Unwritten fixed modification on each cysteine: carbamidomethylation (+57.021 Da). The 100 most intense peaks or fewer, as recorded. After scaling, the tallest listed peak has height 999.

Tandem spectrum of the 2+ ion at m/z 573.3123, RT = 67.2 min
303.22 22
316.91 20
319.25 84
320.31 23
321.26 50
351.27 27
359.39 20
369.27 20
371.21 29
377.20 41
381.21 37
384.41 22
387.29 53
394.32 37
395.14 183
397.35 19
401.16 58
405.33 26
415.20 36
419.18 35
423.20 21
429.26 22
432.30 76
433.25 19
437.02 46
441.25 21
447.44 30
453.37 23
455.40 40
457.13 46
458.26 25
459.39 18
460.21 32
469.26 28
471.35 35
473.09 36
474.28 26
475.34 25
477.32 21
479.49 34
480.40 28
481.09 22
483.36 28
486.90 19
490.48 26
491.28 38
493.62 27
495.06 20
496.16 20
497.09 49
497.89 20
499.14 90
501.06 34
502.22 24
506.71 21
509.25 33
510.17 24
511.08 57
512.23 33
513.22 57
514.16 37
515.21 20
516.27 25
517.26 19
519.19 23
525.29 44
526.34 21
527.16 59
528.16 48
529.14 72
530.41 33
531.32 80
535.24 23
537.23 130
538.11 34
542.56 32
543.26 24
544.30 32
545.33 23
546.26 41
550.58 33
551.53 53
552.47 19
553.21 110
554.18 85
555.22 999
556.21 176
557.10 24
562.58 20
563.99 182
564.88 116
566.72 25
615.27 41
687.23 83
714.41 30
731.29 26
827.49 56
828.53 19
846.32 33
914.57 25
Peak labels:
y3	319.25
y4	432.30
y5	531.32
b6	615.27
b8	827.49
b9	914.57
y4 isotope	433.25
Candidate sequences:
  ADIN[Deamidated]SLVLSGR [strong]
Modified residues: deamidation on N4
Monoisotopic mass: 1144.6088 Da
Error: +1.1 ppm
Intensity explained: 7%
Bonds covered: 4 of 10
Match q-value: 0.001
Protein: Single-stranded DNA-binding protein (ssb, O51141)
Protein positions: 2-12
Observed mass: 1144.610 Da
Residues the ladder does not order: A1-L6, G10-R11

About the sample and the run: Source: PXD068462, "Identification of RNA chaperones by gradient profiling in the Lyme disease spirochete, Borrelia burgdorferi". Taxon: Borreliella burgdorferi. Sample conditions: run type: fraction series; strain: B31-5A4; material: cell lysate; medium: BSK-II medium; extract: glycerol gradient 10-40% fraction; fraction: fraction 3. Proteins were cut into peptides with trypsin. Note that the data were acquired on LTQ Orbitrap Velos with CID fragmentation. MS2 resolution: low (0.5 m/z tolerance).